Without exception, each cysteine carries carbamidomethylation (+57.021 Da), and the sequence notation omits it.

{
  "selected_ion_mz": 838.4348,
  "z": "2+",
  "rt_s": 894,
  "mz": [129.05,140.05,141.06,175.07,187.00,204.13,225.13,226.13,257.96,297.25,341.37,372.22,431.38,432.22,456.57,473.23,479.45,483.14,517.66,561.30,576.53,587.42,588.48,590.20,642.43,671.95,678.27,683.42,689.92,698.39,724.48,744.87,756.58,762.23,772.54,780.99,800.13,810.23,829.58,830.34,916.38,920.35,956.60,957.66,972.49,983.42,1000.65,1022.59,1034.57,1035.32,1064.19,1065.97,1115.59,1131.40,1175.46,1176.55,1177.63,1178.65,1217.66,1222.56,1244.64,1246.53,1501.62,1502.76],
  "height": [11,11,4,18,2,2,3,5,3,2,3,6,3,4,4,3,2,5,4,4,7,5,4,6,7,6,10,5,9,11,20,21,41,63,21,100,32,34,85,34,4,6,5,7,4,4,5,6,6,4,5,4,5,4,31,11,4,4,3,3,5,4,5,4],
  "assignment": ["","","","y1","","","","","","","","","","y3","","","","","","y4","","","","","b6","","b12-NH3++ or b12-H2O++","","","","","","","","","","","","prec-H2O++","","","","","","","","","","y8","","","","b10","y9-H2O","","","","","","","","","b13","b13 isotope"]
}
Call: TKPSLDSTREEKER
ID confidence: 0.90
PTMs: none | Monoisotopic mass: 1674.8537 Da | Bonds covered: 4 of 13 | Protein: Arf-GAP with GTPase, ANK repeat and PH domain-containing protein 1 (Agap1, Q8BXK8) | Position in protein: 697-710 | Neutral mass: 1674.855 Da | Order taken from the database: T1-D6, S7-E10, K12-E13

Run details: Sample species: Mus musculus. Sample conditions: strain: Swiss; material: brain synaptic membrane fraction; time: postnatal day 15; extract: immunoprecipitation, on-bead tryptic digest. The peptides result from digestion with trypsin. Fragmentation by HCD; spectra measured on Orbitrap Fusion Lumos. Low-resolution MS/MS; allow 0.5 m/z on fragment masses.